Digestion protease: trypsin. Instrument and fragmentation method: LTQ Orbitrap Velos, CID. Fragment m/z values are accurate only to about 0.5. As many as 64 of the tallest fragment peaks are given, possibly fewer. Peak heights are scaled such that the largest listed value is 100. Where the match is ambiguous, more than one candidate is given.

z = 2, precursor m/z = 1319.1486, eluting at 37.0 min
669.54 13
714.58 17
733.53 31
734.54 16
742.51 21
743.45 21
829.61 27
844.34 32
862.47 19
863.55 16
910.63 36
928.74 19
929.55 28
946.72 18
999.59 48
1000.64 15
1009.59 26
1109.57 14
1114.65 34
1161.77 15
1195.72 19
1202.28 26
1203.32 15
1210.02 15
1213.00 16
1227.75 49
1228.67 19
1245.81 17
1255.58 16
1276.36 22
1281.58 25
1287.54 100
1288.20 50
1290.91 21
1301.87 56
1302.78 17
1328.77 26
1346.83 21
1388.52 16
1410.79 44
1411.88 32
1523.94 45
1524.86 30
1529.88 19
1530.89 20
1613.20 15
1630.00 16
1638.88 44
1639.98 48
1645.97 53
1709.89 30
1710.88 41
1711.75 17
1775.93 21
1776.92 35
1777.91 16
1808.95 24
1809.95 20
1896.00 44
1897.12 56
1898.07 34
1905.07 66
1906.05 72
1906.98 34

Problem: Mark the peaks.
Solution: 733.53 y7, 862.47 y8, 1009.59 y9, 1195.72 y11, 1410.79 y13, 1523.94 y14, 1638.88 y15, 1709.89 y16, 1808.95 y17, 1896.00 y18, 1202.28 y22++, 742.51 b6, 829.61 b7, 999.59 b9, 1114.65 b10, 1227.75 b11, 1328.77 b12, 1529.88 b14, 1775.93 b16, 1905.07 b17, 910.63 b8-H2O, 734.54 y7 isotope, 1000.64 b9 isotope, 1228.67 b11 isotope, 1411.88 y13 isotope, 1524.86 y14 isotope, 1530.89 b14 isotope, 1639.98 y15 isotope, 1809.95 y17 isotope, 1897.12 y18 isotope, 1906.05 b17 isotope

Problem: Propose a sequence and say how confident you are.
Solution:
* AYHEQLSVADITNSVFEPAGM[+15.9949]LTK [0.98]

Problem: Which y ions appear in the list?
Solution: y7, y8, y9, y11, y13, y14, y15, y16, y17, y18 and y22.

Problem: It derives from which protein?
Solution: Tubulin alpha chain (LINJ_13_1460, E9AGK7), residues 320 to 343 (not unique: other genes encoding it, 2).

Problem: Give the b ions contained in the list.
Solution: b6, b7, b9, b10, b11, b12, b14, b16 and b17.

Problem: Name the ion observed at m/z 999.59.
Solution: Identity of m/z 999.59: b9 - the first 9 residues (AYHEQLSVA), charge 1+.